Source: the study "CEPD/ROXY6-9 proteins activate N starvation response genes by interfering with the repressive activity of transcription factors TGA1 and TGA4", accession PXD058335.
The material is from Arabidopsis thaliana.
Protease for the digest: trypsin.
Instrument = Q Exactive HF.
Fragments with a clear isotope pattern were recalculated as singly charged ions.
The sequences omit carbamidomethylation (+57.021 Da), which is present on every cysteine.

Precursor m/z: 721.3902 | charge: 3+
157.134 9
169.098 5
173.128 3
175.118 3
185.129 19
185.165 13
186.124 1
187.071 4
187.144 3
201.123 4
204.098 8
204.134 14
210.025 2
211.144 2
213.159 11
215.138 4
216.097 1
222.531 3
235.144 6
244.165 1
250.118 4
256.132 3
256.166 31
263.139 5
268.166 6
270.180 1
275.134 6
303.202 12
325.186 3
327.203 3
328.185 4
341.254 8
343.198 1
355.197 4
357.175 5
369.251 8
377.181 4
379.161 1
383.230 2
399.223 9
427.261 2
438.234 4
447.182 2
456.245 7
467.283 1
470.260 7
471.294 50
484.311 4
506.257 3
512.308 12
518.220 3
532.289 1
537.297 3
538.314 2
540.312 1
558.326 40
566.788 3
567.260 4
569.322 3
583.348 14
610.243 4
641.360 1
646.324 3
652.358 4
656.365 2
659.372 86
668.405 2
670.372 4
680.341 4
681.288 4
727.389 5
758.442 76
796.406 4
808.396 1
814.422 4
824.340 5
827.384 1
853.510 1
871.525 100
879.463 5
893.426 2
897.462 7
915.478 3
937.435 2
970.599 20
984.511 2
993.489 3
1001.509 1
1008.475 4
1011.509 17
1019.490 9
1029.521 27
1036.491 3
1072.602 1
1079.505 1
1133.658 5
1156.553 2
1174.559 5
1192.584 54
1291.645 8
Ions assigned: y2+ at 204.134 | y3+ at 303.202 | y5+ at 471.294 | y6+ at 558.326 | y7+ at 659.372 | y8+ at 758.442 | y9+ at 871.525 | y10+ at 970.599 | y11+ at 1133.658 | y18++ at 897.462 | b2+ at 185.129 | b3+ at 256.166 | b4+ at 369.251 | b5+ at 512.308 | b6+ at 583.348 | b7+ at 670.372 | b9+ at 814.422 | b10+ at 915.478 | b11+ at 1029.521 | b12+ at 1192.584 | b13+ at 1291.645 | y2-H2O+ at 186.124 | y6-H2O+ at 540.312 | y7-H2O+ at 641.360 | y9-H2O+ at 853.510 | y9-H2O++ at 427.261 | b11-H2O+ at 1011.509 | a2+ at 157.134 | a4+ at 341.254 | a5+ at 484.311 | internal-PA at 169.098 | internal-VT-CO at 173.128 | internal-VL-CO at 185.165 | internal-VT at 201.123 | internal-VL at 213.159 | internal-TN at 216.097 | internal-YV-CO at 235.144 | internal-YV at 263.139 | internal-PAV at 268.166 | internal-PAVG at 325.186 | internal-ALE[+14.0157] at 328.185 | internal-SPAV at 355.197 | internal-TSPA at 357.175 | internal-NYV at 377.181 | internal-TNY at 379.161 | internal-AALE[+14.0157] at 399.223
Peptide call: LAALE[+14.0157]ASGSTNYVLVTSPAVGK
Probability correct: 0.90
Modifications: methylation on E5; Formula: C96H160N24O32; Backbone bonds with an ion: 17 of 21; Observed mass: 2161.149 Da; Residues the ladder does not order: L1-A2, G8-S9, P18-A19, G21-K22